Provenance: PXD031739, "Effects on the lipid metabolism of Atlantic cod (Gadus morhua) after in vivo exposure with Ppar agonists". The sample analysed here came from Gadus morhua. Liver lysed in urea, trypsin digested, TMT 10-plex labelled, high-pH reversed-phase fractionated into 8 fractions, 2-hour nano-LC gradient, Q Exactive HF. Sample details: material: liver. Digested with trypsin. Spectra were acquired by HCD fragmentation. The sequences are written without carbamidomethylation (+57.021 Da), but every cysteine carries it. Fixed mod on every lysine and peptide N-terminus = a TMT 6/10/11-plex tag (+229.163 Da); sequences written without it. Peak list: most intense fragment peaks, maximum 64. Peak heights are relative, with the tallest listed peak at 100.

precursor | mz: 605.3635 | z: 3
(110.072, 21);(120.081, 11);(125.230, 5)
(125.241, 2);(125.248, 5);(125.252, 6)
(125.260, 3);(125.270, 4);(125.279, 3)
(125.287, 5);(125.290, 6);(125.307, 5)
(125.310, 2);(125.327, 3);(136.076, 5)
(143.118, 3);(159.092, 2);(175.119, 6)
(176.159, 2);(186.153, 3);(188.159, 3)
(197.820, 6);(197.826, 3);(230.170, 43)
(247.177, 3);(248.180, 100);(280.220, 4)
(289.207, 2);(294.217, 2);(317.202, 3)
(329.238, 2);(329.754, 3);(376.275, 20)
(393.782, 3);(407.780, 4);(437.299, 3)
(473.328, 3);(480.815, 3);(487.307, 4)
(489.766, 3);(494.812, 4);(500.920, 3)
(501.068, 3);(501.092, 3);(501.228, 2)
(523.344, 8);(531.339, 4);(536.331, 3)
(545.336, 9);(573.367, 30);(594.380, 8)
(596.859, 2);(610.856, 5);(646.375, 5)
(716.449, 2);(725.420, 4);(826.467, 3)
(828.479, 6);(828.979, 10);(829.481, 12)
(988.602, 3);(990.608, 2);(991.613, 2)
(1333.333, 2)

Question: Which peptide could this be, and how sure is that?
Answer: KVQSSTMAFK - high, 99%

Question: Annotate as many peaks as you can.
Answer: 376.28 [y1+]; 523.34 [y2+]; 594.38 [y3+]; 725.42 [y4+]; 826.47 [y5+]; 294.22 [b1++]; 407.78 [b3++]; 494.81 [b5++]; 545.34 [b6++]; 610.86 [b7++]; 646.38 [b8++]; 536.33 [b6-H2O++]; 120.08 [immonium F]; 230.17 [tag ion]

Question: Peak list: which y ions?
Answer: y1, y2, y3, y4 and y5.

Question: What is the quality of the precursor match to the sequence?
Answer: Calculation gives m/z 605.3653, hence an error of -2.9 ppm.